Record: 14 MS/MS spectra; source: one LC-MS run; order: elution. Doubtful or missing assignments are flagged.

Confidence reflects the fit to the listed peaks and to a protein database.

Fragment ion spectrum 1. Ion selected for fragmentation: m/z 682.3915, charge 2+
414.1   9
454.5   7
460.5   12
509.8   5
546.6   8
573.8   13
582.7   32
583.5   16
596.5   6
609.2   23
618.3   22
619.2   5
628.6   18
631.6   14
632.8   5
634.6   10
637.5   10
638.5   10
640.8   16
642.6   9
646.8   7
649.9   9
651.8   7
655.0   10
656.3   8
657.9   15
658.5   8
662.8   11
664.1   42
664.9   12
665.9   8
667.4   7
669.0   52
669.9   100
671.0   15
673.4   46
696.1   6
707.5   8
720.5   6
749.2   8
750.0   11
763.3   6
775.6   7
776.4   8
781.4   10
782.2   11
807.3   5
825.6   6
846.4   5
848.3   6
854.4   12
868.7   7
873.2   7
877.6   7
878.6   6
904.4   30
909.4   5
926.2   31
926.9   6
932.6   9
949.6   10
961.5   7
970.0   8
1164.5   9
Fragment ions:
mz,ion
460.5,y4
1164.5,y11
582.7,y11++
618.3,y12++
776.4,b8
904.4,b9
707.5,y6-H2O
877.6,y8-H2O
673.4,parent-H2O++
Peptide call: KAPATGIHKPTDK
Posterior probability: 90%
PTMs: none
Molecular formula: C60H102N18O18
Theoretical neutral mass: 1362.7619 Da
Observed mass: 1362.768 Da

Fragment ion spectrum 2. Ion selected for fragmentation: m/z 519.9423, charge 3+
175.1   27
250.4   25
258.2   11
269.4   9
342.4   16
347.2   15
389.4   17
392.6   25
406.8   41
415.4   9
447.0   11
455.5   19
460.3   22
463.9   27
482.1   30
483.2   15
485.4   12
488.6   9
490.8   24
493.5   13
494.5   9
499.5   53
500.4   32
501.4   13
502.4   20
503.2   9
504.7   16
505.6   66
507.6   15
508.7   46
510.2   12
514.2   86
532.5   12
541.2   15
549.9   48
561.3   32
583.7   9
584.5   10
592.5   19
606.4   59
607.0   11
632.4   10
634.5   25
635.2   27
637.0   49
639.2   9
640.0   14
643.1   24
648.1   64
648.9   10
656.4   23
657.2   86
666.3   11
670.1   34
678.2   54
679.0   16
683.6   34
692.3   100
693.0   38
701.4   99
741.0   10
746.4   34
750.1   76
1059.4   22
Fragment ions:
mz,ion
175.1,y1
347.2,y3
460.3,y4
561.3,y5
632.4,y6
746.4,y7
482.1,y9++
1059.4,y10
637.0,y12++
701.4,y13++
250.4,b4++
342.4,b6++
406.8,b7++
463.9,b8++
499.5,b9++
549.9,b10++
606.4,b11++
657.2,b12++
692.3,b13++
666.3,b6-NH3
258.2,a2
683.6,b13-H2O++ or b6
514.2,parent-H2O+++
Peptide call: REGRPSENATLTAR
Posterior probability: 99%
PTMs: none
Molecular formula: C62H108N24O23
Theoretical neutral mass: 1556.8019 Da
Observed mass: 1556.805 Da

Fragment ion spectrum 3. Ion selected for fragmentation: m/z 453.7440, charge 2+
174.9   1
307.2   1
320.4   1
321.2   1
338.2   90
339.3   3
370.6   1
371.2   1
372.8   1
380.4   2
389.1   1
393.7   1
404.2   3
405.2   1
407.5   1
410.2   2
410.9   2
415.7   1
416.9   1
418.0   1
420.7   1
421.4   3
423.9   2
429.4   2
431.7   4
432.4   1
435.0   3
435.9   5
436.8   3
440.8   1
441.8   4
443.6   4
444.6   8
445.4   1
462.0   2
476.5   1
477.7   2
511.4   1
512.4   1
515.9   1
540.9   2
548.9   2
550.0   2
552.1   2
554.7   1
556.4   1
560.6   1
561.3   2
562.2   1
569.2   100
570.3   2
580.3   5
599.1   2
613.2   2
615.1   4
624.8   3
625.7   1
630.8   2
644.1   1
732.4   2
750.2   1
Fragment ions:
mz,ion
338.2,y2
569.2,b5
435.0,y3-H2O
444.6,parent-H2O++
570.3,b5 iso1
Peptide call: RIPSDYR
Posterior probability: 65%
Observed mass: 905.473 Da

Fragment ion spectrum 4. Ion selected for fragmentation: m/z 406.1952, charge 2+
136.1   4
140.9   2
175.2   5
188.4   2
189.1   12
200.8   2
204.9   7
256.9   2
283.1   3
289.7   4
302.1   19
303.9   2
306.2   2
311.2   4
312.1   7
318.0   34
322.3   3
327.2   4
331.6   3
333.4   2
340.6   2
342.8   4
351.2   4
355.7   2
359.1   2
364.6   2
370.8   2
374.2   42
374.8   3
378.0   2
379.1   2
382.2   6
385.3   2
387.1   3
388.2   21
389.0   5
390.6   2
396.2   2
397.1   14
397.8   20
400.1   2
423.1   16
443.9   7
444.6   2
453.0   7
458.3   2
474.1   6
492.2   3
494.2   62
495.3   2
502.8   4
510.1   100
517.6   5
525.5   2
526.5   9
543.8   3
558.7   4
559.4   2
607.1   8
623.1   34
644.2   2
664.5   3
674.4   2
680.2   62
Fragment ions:
mz,ion
175.2,y1
423.1,y3
510.1,y4
623.1,y5
680.2,y6
189.1,b2
302.1,b3
492.2,y4-H2O
397.1,parent-H2O++
Peptide call: MGISTM[Oxidation]R
Posterior probability: 99%
PTMs: oxidation on M6
Molecular formula: C31H58N10O11S2
Theoretical neutral mass: 810.3728 Da
Observed mass: 810.376 Da

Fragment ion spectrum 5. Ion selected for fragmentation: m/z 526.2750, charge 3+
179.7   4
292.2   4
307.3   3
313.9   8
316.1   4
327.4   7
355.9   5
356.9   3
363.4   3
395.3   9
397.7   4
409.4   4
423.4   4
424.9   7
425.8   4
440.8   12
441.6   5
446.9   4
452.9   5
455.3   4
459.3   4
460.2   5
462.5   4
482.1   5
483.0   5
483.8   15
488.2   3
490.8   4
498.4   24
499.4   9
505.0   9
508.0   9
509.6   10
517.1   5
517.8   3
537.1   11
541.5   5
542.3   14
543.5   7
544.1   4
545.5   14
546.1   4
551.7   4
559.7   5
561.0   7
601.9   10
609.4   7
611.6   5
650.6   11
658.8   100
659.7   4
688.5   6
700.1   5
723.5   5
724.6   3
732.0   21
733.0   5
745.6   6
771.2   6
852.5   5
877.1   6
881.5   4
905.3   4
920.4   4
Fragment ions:
mz,ion
688.5,y6
395.3,y7++
452.9,y8++
545.5,y10++
601.9,y11++
488.2,b4
509.6,b9++ or y9++
542.3,b5-NH3 or y5-H2O
658.8,y12++ or b12++
Peptide call: IM[Oxidation]NLANDTKIANDK
Posterior probability: 99%
PTMs: oxidation on M2
Molecular formula: C65H113N19O24S
Theoretical neutral mass: 1575.7927 Da
Observed mass: 1575.803 Da

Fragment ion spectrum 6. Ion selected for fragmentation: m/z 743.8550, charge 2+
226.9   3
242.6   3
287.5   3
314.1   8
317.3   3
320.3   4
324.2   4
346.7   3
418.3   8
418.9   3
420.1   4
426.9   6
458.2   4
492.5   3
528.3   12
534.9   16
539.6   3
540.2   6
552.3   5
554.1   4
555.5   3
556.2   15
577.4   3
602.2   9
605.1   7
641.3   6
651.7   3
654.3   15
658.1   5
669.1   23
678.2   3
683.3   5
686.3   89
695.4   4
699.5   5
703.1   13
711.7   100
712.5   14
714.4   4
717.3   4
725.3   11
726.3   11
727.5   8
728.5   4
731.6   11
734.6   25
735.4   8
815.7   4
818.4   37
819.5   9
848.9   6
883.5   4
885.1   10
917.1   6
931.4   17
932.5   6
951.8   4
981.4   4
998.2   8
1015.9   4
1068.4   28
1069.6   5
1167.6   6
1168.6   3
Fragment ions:
mz,ion
418.3,y3
602.2,y5
731.6,y6
818.4,y7
931.4,y8
1068.4,y9
534.9,y9++
1167.6,y10
686.3,y12++
556.2,b5
669.1,b6
885.1,b8
998.2,b9
528.3,a5
734.6,parent-H2O++
819.5,y7 iso1
932.5,y8 iso1
1168.6,y10 iso1
Peptide call: DGM[Oxidation]VHISELANER
Posterior probability: 99%
PTMs: oxidation on M3
Molecular formula: C60H99N19O23S
Theoretical neutral mass: 1485.6882 Da
Observed mass: 1485.695 Da

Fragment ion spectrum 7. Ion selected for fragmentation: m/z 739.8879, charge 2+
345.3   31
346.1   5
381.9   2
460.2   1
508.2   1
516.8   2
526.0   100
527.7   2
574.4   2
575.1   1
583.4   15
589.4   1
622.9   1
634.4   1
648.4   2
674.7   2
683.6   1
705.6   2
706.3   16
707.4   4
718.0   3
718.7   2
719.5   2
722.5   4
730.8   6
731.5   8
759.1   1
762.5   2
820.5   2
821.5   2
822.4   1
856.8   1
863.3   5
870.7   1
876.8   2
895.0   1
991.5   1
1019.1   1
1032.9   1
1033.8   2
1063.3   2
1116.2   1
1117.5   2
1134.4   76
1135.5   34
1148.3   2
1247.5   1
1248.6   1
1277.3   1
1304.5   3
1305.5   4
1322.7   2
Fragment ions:
mz,ion
345.3,y3
526.0,y9++
583.4,y10++
1134.4,b10
1304.5,b12
762.5,y6-NH3
863.3,y7-NH3
516.8,y9-H2O++
1148.3,y10-NH3
730.8,parent-H2O++
1135.5,b10 iso1
Peptide call: LAEDGLTRYDLGR
Posterior probability: 99%
PTMs: none
Molecular formula: C63H103N19O22
Theoretical neutral mass: 1477.7525 Da
Observed mass: 1477.761 Da

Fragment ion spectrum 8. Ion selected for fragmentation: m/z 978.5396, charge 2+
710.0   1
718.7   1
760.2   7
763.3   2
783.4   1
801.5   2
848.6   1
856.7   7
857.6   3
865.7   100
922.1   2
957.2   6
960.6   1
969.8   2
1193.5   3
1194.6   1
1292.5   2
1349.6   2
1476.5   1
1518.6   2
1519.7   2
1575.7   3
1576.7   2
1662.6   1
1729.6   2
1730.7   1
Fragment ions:
mz,ion
763.3,y7
760.2,y14++
865.7,y16++
922.1,y17++
1193.5,b11
1575.7,b15
1194.6,b11 iso1
1576.7,b15 iso1
Peptide call: IIPNPEGNRTTPSVVSFK
Posterior probability: 90%
PTMs: none
Molecular formula: C87H142N24O27
Theoretical neutral mass: 1955.0476 Da
Observed mass: 1955.065 Da

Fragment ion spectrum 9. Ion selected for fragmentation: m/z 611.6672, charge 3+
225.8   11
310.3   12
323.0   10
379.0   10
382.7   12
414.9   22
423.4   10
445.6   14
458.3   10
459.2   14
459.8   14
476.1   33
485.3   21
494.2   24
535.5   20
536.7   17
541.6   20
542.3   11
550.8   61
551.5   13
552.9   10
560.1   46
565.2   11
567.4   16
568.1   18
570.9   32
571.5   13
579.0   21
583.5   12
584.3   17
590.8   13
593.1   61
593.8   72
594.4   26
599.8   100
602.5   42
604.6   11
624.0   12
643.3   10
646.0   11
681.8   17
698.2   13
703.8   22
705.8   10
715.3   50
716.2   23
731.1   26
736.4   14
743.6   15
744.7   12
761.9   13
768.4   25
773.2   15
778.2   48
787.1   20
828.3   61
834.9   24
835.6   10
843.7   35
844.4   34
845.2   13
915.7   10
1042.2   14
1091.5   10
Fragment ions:
mz,ion
715.3,y6
828.3,y7
414.9,y7++
915.7,y8
458.3,y8++
570.9,y10++
459.8,b8++
560.1,b10++
681.8,b12++
731.1,b13++
844.4,b15++
550.8,b10-H2O++
716.2,y6 iso1
Peptide call: ESHPEIPQSLENVILK
Posterior probability: 99%
PTMs: none
Molecular formula: C81H133N21O27
Theoretical neutral mass: 1831.9680 Da
Observed mass: 1831.980 Da

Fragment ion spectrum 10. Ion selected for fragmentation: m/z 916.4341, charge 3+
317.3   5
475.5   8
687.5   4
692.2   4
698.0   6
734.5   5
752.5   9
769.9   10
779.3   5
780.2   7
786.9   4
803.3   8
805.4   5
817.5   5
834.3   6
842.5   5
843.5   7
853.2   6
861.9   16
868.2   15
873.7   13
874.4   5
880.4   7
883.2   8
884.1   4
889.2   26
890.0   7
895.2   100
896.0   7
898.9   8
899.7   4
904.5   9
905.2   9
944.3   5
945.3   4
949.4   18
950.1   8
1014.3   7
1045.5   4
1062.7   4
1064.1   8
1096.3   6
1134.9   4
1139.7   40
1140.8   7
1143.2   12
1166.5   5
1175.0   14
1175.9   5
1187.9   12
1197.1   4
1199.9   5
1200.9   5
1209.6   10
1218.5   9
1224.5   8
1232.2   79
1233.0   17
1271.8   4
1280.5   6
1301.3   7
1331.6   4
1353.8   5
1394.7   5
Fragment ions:
mz,ion
692.2,y6
779.3,y7
949.4,y9
1209.6,y11
1280.5,y12
1394.7,y13
698.0,y13++
842.5,y16++
944.3,y18++
1139.7,y22++
1175.0,y23++
1232.2,y24++
1064.1,b10
734.5,b14++
769.9,b15++
843.5,b16++
1197.1,b23++
1233.0,b24++
1187.9,b23-H2O++
889.2,a9
Peptide call: M[Oxidation]HNASTMAGM[Oxidation]AFANAFLGISHSIAHK
Posterior probability: 50%
Could also be: M[Oxidation]HNASTM[Oxidation]AGMAFANAFLGISHSIAHK (50%)
The fragments leave the site open.
Observed mass: 2746.280 Da

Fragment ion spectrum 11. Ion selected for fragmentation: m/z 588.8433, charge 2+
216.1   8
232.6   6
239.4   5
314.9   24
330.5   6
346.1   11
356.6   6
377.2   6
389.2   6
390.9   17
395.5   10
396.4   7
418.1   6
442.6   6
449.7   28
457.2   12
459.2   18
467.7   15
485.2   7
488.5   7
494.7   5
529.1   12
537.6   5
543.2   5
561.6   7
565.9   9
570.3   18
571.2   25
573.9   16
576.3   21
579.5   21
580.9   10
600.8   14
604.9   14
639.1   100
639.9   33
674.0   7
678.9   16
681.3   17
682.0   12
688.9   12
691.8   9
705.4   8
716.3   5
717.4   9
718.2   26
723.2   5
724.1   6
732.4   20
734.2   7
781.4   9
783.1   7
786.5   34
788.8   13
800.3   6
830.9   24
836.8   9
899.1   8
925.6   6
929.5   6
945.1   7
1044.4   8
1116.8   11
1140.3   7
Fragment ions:
mz,ion
346.1,y3
459.2,y4
786.5,y7
390.9,b3
718.2,b6
1044.4,y9-H2O
579.5,parent-H2O++
Peptide call: NYITLILNGR
Posterior probability: 98%
PTMs: none
Molecular formula: C53H89N15O15
Theoretical neutral mass: 1175.6663 Da
Observed mass: 1175.672 Da

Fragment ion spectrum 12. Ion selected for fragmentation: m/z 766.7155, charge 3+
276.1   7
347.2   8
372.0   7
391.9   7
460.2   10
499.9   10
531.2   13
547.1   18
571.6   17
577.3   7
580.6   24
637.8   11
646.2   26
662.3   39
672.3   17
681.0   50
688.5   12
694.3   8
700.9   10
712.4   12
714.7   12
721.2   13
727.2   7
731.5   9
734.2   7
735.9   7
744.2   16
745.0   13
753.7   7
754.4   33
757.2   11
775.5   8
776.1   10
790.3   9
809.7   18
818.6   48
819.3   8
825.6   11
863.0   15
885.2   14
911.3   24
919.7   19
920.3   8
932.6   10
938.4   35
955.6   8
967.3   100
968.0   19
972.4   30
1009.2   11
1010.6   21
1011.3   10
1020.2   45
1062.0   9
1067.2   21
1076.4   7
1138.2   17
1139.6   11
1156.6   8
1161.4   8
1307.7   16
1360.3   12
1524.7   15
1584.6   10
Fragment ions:
mz,ion
347.2,y3
460.2,y4
547.1,y5
662.3,y6
775.5,y7
938.4,y8
1009.2,y9
754.4,y14++
790.3,b7
531.2,b10++
580.6,b11++
681.0,b13++
919.7,b17++
1020.2,b19++
372.0,b3-H2O
972.4,b9-H2O
571.6,b11-H2O++
967.3,b18-H2O++
818.6,b15++ or y15++
Peptide call: EIM[Oxidation]SGQQAEAVEAYIDSISLK
Posterior probability: 99%
PTMs: oxidation on M3
Molecular formula: C98H160N24O37S
Theoretical neutral mass: 2297.1097 Da
Observed mass: 2297.125 Da

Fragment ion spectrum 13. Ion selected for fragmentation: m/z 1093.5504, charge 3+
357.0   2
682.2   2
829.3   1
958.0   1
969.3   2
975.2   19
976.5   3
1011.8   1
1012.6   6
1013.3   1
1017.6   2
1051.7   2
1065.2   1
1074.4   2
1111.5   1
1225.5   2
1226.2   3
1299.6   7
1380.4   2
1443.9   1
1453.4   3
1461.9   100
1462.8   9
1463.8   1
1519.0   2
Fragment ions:
mz,ion
976.5,y18++
1461.9,y28++
975.2,y28+++
682.2,b6
829.3,b7
1453.4,y28-NH3++
Peptide call: NEIPEVFAGDIAAAVGLKDTTTGDTLC[Carbamidomethyl]DEKK
Posterior probability: 90%
PTMs: carbamidomethylation on C27
Molecular formula: C140H228N36O52S
Theoretical neutral mass: 3277.6024 Da
Observed mass: 3277.629 Da

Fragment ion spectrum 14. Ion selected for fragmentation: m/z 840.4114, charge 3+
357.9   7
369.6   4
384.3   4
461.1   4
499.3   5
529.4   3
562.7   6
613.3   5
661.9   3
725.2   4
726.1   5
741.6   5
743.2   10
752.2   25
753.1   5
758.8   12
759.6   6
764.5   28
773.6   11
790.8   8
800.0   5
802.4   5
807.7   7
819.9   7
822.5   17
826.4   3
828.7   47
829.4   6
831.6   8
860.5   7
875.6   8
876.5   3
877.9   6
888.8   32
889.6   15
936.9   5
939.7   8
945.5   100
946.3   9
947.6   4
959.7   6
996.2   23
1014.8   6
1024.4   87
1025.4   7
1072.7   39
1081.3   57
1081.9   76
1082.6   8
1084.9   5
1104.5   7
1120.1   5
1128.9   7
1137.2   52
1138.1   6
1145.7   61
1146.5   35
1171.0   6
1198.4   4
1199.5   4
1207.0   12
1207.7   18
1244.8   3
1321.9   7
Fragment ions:
mz,ion
875.6,y7
773.6,y13++
888.8,y15++
945.5,y16++
996.2,y17++
1024.4,y18++
1081.9,y19++
1145.7,y20++
764.5,y20+++
529.4,b5
743.2,b7
1137.2,y20-H2O++
613.3,b6-NH3
826.4,b8-H2O
876.5,y7 iso1
Peptide call: DLENGTLTEETAQEIVDHFVMK
Posterior probability: 90%
PTMs: none
Molecular formula: C108H171N27O40S
Theoretical neutral mass: 2518.1897 Da
Observed mass: 2518.212 Da

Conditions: The sample was obtained from Trichococcus patagoniensis. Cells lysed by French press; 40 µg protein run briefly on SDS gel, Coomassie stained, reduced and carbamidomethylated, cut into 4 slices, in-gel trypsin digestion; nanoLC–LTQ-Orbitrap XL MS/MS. Sample conditions: strain: DSM 18806T; material: cells; treatment: growth at 30 °C; extract: French press lysate, in-gel tryptic digest; fraction: gel slice a. For digestion, trypsin was used. Fragmentation = CID. Fragment m/z values are accurate only to about 0.5.